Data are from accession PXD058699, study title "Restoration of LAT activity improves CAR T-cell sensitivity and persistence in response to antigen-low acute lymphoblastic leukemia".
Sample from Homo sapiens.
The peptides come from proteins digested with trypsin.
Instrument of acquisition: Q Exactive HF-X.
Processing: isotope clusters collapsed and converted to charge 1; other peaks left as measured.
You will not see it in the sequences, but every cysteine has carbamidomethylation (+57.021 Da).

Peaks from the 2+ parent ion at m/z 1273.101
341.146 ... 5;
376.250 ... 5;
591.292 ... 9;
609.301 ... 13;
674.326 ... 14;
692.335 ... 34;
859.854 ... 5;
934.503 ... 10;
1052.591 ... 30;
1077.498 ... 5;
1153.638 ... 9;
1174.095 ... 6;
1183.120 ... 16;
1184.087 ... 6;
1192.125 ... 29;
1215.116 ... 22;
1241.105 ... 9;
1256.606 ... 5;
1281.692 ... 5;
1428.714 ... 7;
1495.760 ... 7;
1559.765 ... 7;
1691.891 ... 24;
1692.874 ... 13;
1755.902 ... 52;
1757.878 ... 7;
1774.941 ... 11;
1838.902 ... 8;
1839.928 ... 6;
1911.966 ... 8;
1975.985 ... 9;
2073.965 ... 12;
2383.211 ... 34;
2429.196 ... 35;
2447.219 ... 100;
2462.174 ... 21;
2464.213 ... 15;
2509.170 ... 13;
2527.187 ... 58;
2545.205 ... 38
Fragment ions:
| m/z | ion |
|---|---|
| 1052.59 | y9 |
| 1153.64 | y10 |
| 1281.69 | y11 |
| 1428.71 | y12 |
| 1559.77 | y13 |
| 1755.90 | y15 |
| 2073.97 | y17 |
| 609.30 | b5 |
| 859.85 | b14^2 |
| 1691.89 | y15-CH4SO |
| 1838.90 | y16-H3PO4 |
| 1975.99 | y17-H3PO4 |
| 341.15 | b3-H2O |
| 591.29 | b5-H2O |
| 692.34 | b6-H3PO4 |
| 1241.11 | p-CH4SO^2 |
| 2545.21 | p |
Hits:
- EQTLHT(ph)PVMM(ox)QTPQLTSTIMR(+6), probability 0.80
- EQTLHT(ph)PVM(ox)MQTPQLTSTIMR(+6), probability 0.10
The peaks do not settle the modification site.
Source protein: Cohesin subunit SA-2 (STAG2, Q8N3U4)
Neutral mass: 2544.187 Da